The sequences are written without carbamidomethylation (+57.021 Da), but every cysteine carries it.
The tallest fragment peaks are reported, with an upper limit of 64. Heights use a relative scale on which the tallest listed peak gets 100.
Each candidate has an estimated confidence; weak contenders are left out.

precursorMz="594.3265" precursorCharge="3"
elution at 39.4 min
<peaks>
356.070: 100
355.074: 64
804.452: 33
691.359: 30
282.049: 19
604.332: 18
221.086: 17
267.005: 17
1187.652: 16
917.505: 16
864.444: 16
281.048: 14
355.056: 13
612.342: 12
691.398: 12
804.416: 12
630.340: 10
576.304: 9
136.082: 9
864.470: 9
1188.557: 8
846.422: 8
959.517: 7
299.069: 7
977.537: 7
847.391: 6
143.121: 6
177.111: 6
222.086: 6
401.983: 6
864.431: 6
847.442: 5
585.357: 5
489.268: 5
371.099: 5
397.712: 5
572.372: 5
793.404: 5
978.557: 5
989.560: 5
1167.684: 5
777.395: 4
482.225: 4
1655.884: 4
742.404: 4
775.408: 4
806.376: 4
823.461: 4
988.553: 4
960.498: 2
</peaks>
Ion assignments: 604.33 is y5, 691.36 is y6, 804.45 is y7, 917.51 is y8, 988.55 is y9, 576.30 is y10++, 630.34 is b6, 793.40 is b7, 864.44 is b8, 977.54 is b9, 612.34 is b6-H2O, 775.41 is b7-H2O, 846.42 is b8-H2O, 847.44 is b8-NH3, 959.52 is b9-H2O, 960.50 is b9-NH3, 978.56 is b9 iso1
First choice: QTLSSLYAIISEQLSK (90%)
Mods: none
Share of listed intensity explained: 32%
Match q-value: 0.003
From protein: V-type proton ATPase subunit C (T265_06723, A0A074ZF49)
Protein positions: 148-163
Order taken from the database: Q1-L6, E12-K16

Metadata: Sample origin: Opisthorchis viverrini. Vesicles from adult fluke culture medium purified by ultracentrifugation and an iodixanol gradient; trypsin shaving, sonication cargo release, Triton/SDS membrane solubilisation; in-gel digestion (5 slices); Eksigent nanoLC C18, TripleTOF 6600, positive mode, information-dependent acquisition. Experimental condition: material: 120k extracellular vesicles from adult worm excretory/secretory products; medium: RPMI 1640 with 1% glucose; extract: intravesicular cargo proteins (sonication release); fraction: gel slice 3. The protein sample was treated with trypsin for digestion. Tandem mass spectra were obtained on TripleTOF 6600.